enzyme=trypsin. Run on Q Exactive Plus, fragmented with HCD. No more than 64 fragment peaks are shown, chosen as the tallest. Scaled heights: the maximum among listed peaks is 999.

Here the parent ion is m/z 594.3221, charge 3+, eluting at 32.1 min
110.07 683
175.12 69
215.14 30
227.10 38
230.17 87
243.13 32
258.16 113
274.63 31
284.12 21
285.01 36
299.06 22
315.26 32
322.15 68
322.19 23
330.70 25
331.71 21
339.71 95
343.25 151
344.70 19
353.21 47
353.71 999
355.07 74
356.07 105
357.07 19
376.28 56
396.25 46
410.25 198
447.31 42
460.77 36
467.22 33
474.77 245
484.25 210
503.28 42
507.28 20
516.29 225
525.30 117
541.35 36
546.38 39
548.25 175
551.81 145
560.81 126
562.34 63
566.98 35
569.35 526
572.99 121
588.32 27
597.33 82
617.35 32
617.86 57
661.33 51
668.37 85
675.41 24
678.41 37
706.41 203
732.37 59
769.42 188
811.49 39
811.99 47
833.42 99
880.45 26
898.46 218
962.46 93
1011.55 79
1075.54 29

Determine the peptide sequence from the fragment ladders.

With a charge of 3+, the precursor at m/z 594.3221 amounts to 1779.944 Da as a neutral molecule.

y ladder, read from the C-terminal end, beginning with water plus a proton (19.018):
y1 175.12: +156.10 = R
y2 322.15: +147.03 = M(+15.99)
y4 548.25: +226.10 = a gap that could be E + P
y5 661.33: +113.08 = L/I
y6 732.37: +71.04 = A
y7 833.42: +101.05 = T
y8 962.46: +129.04 = E
y9 1075.54: +113.08 = L/I
MH+ exceeds the last y ion by 705.41, corresponding to a gap of unknown composition

Series: b; read from: N-terminus; start: a proton (1.007):
b1 343.25: +342.24 = L/I with the terminal +229.16
b3 569.35: +226.10 = a gap that could be E + P
b4 706.41: +137.06 = H

So far the sequence reads [+229.1629]-L<gap 226.10>HLETAL<gap 226.10>M[+15.9949]R, with masses in place of the unread parts. Any L could be I.

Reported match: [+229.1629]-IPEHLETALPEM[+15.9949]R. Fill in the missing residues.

- PE: calculated 226.095, observed 226.10
- PE: calculated 226.095, observed 226.10
The whole peptide comes to 1779.939 Da, against 1779.944 measured.

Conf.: confident
Annotated peaks: 353.71 -> b4^2 | 110.07 -> imm. H | 569.35 -> b3 | 474.77 -> b6^2 | 516.29 -> b7-18^2 | 898.46 -> y8-64 | 484.25 -> y4-64 | 706.41 -> b4 | 410.25 -> b5^2 | 769.42 -> y7-64 | 548.25 -> y4 | 343.25 -> b1 | 551.81 -> b8-18^2 | 560.81 -> b8^2 | 572.99 -> precursor-64^3 | 525.30 -> b7^2 | 258.16 -> y2-64 | 833.42 -> y7 | 962.46 -> y8 | 230.17 -> cleaved tag | 668.37 -> y6-64 | 597.33 -> y5-64 | 1011.55 -> y9-64 | 175.12 -> y1 | 322.15 -> y2 | 732.37 -> y6 | 661.33 -> y5 | 227.10 -> int. PE | 678.41 -> a4 | 541.35 -> a3 | 243.13 -> int. LE | 315.26 -> a1 | 617.35 -> b9^2 | 274.63 -> y4^2 | 215.14 -> int. LE-28 | 1075.54 -> y9 | 588.32 -> precursor-18^3 | 344.70 -> b4-18^2